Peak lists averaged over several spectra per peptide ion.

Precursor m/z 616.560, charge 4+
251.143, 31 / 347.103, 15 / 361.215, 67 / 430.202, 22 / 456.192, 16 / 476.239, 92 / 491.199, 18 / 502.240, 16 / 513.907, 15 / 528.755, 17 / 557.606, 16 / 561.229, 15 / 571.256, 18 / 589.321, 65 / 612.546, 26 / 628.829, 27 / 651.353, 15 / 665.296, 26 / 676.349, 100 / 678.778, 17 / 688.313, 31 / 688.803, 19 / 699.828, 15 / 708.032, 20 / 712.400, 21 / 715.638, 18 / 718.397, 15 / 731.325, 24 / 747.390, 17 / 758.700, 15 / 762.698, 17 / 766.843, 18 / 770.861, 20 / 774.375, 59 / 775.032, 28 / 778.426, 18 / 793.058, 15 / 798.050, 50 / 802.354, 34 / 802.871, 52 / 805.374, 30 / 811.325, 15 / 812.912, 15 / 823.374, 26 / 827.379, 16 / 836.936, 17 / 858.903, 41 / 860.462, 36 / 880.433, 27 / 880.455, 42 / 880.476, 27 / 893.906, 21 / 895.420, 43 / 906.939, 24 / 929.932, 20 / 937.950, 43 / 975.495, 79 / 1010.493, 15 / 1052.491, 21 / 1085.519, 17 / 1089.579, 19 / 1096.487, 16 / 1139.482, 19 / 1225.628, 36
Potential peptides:
1. AAGM[Oxidation]DKDSFTVVHLDLASLDSVR [99%]
Modified residues: oxidation on M4
Formula: C105H171N29O37S
Explained intensity: 47%
Bond coverage: 13 of 22
Peaks accounted for:
361.215 y3
476.239 y4
589.321 y5
676.349 y6
747.390 y7
860.462 y8
975.495 y9
1225.628 y11
712.400 y13++
774.375 y21+++
798.050 y22+++
1139.482 b11
688.313 b13++
802.354 b15++
858.903 b16++
937.950 b18++
561.229 b11-H2O++
251.143 HL internal
688.803 b13++ iso1

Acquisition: Origin (species): Zea mays. Ions fragmented via CID.